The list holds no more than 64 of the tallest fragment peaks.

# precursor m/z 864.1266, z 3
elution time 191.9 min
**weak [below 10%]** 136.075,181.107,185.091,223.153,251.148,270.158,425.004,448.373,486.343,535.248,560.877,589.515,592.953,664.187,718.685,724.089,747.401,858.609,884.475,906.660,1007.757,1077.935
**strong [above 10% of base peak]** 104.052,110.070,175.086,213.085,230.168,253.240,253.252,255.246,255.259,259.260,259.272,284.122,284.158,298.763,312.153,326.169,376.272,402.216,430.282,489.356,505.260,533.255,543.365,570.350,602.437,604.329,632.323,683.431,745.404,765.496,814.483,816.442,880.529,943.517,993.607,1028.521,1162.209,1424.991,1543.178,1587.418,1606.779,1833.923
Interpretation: (+229.16)-DGMVLAPDVMMAHLDYILK(+229.16) (99%)
Modified residues: a TMT 6/10/11-plex tag on the N-terminus and a TMT 6/10/11-plex tag on K19
Cleavages seen: 12 of 18
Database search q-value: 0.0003
Protein's organism: Mytilus galloprovincialis
Fragment matches: immonium M = 104.052, immonium H = 110.070, immonium Y = 136.075, internal PD-CO = 185.091, internal PD = 213.085, internal HL-CO = 223.153, whole tag = 230.168, internal HL = 251.148, internal APD = 284.122, internal PDV = 312.153, y1 = 376.272, b2 = 402.216, y2 = 489.356, a3 = 505.260, b3 = 533.255, y3 = 602.437, a4 = 604.329, b4 = 632.323, b5 = 745.404, y4 = 765.496, b6 = 816.442, y5 = 880.529, y6 = 993.607, b8 = 1028.521

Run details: The sample was prepared from Mytilus galloprovincialis. Sample conditions: material: oocytes; multiplexed conditions: seawater control, DMSO 1.5 M, ethylene glycol 1.5 M, each cryoprotectant with flash freezing or monitored slow freezing; fraction: 7. The peptides result from digestion with trypsin. Spectra from LTQ Orbitrap Elite.